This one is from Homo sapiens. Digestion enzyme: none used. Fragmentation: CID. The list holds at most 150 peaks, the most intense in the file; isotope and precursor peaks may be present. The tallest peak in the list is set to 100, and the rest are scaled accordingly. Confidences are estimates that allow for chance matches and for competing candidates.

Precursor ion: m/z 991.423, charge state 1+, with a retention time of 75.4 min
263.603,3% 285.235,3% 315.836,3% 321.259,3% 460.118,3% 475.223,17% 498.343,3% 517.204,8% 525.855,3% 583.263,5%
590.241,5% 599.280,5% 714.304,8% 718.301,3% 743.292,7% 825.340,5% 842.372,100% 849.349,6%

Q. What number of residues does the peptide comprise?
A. A total of 9 residues.

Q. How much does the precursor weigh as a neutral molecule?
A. A neutral mass of 990.416 Da follows from (m/z − 1.00728) × 1.

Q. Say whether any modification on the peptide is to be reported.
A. No, none.

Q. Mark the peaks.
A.
  475.223 y4
  590.241 y5 +D
  718.301 y6 +Q
  849.349 y7 +M
  517.204 b5
  743.292 b7 +PE
  842.372 b8 +V
  825.340 b8-NH3

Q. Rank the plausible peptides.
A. AAMQDPEVM, 99%

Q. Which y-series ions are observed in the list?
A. y4, y5, y6 and y7.

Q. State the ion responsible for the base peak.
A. The m/z 842.372 peak is b8, meaning the first 8 residues (AAMQDPEV), charge 1+.

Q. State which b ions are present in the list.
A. b5, b7 and b8.